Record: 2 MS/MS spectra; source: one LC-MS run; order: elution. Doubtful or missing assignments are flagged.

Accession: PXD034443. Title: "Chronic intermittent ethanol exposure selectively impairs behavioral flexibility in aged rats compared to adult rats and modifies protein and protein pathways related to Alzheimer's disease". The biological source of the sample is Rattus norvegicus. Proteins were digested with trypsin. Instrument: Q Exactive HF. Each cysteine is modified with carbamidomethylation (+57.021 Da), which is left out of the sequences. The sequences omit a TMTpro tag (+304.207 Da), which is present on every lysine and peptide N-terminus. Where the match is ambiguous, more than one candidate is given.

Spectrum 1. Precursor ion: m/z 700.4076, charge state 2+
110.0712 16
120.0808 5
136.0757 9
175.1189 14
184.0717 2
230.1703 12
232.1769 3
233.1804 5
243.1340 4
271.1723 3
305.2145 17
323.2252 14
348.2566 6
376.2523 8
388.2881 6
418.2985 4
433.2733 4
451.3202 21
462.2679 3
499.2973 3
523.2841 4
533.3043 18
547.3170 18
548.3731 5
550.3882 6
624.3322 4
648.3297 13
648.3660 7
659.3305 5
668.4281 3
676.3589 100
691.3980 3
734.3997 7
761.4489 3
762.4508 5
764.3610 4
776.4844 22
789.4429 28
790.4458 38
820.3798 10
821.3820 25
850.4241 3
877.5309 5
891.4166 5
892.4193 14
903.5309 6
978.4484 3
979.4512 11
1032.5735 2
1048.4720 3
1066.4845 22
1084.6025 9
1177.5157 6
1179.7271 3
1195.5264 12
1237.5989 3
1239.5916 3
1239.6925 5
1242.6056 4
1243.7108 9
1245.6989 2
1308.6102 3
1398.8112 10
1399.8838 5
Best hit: unidentified
Neutral mass: 1398.801 Da
Several fragments fit a peptide of similar m/z: AGNELLESSAGDDASSLR [z=3] - y1 175.1189, b2 433.2733, y4 462.2679, y5 533.3043, b3 547.3170, y6 648.3297, b4 676.3589, b5 789.4429, y8 820.3798, y9 891.4166, y10 978.4484

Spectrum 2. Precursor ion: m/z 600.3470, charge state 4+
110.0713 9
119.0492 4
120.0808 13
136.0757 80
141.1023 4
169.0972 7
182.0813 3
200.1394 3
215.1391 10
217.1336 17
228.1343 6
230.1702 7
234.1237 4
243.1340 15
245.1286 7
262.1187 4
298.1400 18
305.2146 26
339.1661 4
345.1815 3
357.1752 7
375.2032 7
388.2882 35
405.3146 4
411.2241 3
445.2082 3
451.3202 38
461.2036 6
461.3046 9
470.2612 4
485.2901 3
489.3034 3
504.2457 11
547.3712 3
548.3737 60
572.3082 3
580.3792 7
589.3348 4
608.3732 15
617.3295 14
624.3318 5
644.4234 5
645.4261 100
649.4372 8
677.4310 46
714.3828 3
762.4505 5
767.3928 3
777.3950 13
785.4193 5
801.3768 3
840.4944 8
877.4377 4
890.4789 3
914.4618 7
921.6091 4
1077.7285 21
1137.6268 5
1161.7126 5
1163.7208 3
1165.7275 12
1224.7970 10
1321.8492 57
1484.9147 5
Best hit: no peptide assigned
Neutral mass: 2397.359 Da